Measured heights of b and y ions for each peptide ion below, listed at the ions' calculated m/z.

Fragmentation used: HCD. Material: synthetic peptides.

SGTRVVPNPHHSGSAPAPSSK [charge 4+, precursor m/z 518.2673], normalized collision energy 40
147.113[154] = y1;209.618[128] = y4^2;234.145[207] = y2;293.663[297] = y6^2;321.177[157] = y3;329.182[57] = y7^2;349.203[85] = b7^2;402.210[100] = b4;
418.230[999] = y4;489.267[224] = y5;501.278[182] = b5;513.254[76] = y11^2;581.784[151] = y12^2;586.320[508] = y6;591.810[170] = b11^2;600.346[419] = b6;
635.326[90] = b12^2;657.357[73] = y7;663.837[182] = b13^2;707.353[204] = b14^2;742.871[137] = b15^2;811.442[252] = b8;888.442[81] = y10;1045.554[190] = b10

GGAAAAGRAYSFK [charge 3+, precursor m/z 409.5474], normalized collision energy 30
115.050[151] = b2;147.113[351] = y1;186.087[304] = b3;257.124[70] = b4;294.181[113] = y2;328.162[19] = b5;381.213[66] = y3;386.211[8] = y6^2;
414.722[93] = y7^2;450.240[405] = y8^2;485.759[999] = y9^2;521.277[958] = y10^2;544.277[14] = y4;556.796[183] = y11^2;585.307[13] = y12^2;615.314[16] = y5;
828.436[49] = y7;899.473[71] = y8;970.510[33] = y9;1041.548[4] = y10

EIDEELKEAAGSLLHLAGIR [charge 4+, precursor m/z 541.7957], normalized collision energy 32
175.119[89] = y1;243.134[60] = b2;333.706[447] = y6^2;345.224[135] = y3;369.893[13] = y11^3;390.248[189] = y7^2;416.262[408] = y4;446.790[117] = y8^2;
479.284[224] = y14^3;487.203[67] = b4;490.306[141] = y9^2;516.979[166] = y15^3;518.817[709] = y10^2;529.346[517] = y5;554.335[858] = y11^2;559.993[160] = y16^3;
589.854[332] = y12^2;603.007[232] = y17^3;641.350[999] = y18^3;654.375[336] = y13^2;666.405[616] = y6;679.044[56] = y19^3;718.423[202] = y14^2;774.965[39] = y15^2;
779.489[202] = y7;892.573[33] = y8;979.605[23] = y9;1036.626[35] = y10

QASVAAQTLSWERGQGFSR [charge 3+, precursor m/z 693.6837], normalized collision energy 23
200.103[141] = b2;287.135[45] = b3;386.203[15] = b4;404.215[12] = y7^2;457.241[13] = b5;561.776[19] = y9^2;605.292[150] = y10^2;661.834[98] = y11^2;
712.357[312] = y12^2;776.387[350] = y13^2;811.905[753] = y14^2;847.424[999] = y15^2;896.958[183] = y16^2;909.450[70] = b17^2;940.474[539] = y17^2;975.993[61] = y18^2

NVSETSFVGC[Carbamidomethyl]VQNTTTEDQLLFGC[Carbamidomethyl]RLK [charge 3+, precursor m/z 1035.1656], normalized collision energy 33
147.113[212] = y1;214.119[999] = b2;260.197[81] = y2;301.151[182] = b3;416.298[136] = y3;531.241[64] = b5;576.329[108] = y4;633.350[898] = y5;
780.419[942] = y6;893.503[579] = y7;962.483[80] = y16^2;1006.587[281] = y8;1012.018[162] = y17^2;1092.033[83] = y18^2;1120.544[436] = y19^2;1134.645[657] = y9;
1170.078[199] = y20^2;1243.612[73] = y21^2;1249.672[312] = y10;1287.128[122] = y22^2;1378.715[277] = y11;1479.762[292] = y12;1580.810[351] = y13;1681.858[233] = y14;
1795.901[270] = y15

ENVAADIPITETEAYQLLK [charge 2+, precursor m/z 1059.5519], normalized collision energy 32
147.113[33] = y1;244.093[377] = b2;260.197[33] = y2;343.161[312] = b3;373.281[41] = y3;414.198[179] = b4;485.235[80] = b5;501.340[91] = y4;
600.262[262] = b6;664.403[133] = y5;703.382[34] = y12^2;713.346[119] = b7;735.440[112] = y6;810.399[11] = b8;864.483[49] = y7;965.530[82] = y8;
1094.573[49] = y9;1195.620[121] = y10;1308.705[41] = y11;1405.757[999] = y12;1518.841[68] = y13;1633.868[83] = y14;1704.905[54] = y15;1775.943[41] = y16

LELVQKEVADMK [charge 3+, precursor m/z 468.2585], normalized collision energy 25
147.113[72] = y1;243.134[424] = b2;278.153[374] = y2;282.147[6] = y5^2;356.218[69] = b3;356.224[69] = b6^2;393.180[27] = y3;410.715[15] = y7^2;
420.745[25] = b7^2;455.286[18] = b4;464.217[84] = y4;474.745[80] = y8^2;524.279[196] = y9^2;563.286[64] = y5;580.821[999] = y10^2;583.345[13] = b5;
645.342[548] = y11^2;692.328[76] = y6;711.440[13] = b6;820.423[75] = y7;840.483[35] = b7;939.551[4] = b8;948.482[48] = y8;1047.550[12] = y9;
1125.615[4] = b10